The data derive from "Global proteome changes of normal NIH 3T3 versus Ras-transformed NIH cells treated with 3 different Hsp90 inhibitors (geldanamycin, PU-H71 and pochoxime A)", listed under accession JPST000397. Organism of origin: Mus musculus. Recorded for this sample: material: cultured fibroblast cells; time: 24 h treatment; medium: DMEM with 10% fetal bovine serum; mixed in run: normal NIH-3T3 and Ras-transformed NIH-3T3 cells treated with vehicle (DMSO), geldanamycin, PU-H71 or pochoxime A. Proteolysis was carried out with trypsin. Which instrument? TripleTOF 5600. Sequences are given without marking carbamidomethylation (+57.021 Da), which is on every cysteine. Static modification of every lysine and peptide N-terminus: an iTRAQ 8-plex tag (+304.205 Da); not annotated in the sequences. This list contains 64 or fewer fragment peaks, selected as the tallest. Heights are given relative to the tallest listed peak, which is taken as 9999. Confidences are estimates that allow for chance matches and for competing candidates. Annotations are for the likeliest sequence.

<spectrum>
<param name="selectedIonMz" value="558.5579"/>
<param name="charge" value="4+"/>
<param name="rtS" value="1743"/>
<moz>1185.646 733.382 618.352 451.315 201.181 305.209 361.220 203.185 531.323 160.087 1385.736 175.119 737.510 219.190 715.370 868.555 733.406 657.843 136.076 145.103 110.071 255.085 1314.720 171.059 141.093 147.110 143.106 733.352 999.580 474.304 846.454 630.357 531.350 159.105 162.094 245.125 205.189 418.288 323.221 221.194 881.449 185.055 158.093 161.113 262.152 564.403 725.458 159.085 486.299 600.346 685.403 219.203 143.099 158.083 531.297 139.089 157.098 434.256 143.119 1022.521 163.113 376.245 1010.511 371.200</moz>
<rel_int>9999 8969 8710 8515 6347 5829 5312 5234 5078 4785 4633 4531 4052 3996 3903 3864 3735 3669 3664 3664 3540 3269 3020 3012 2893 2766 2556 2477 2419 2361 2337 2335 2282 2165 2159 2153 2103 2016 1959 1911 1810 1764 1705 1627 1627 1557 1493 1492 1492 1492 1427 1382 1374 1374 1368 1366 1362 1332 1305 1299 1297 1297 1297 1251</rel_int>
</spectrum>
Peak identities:
158.093	y1-NH3
175.119	y1
245.125	y2-NH3
262.152	y2
361.220	y3
474.304	y4
531.323	y5
600.346	y6-H2O
618.352	y6
657.843	b6^2+
715.370	y7-H2O
733.382	y7
737.510	b1
846.454	y8
868.555	b2
999.580	b3
1185.646	b5
1314.720	b6
1385.736	b7
Match: KMMADEALDSGLVSR (secure, 99%)
Calculated monoisotopic mass: 2230.1911 Da
Matched intensity: 41%
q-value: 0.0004
From protein: Delta(3,5)-Delta(2,4)-dienoyl-CoA isomerase, mitochondrial (Ech1, O35459)
Residues: 230-244
Precursor neutral mass: 2230.202 Da
Order not shown by the fragments: A4-D5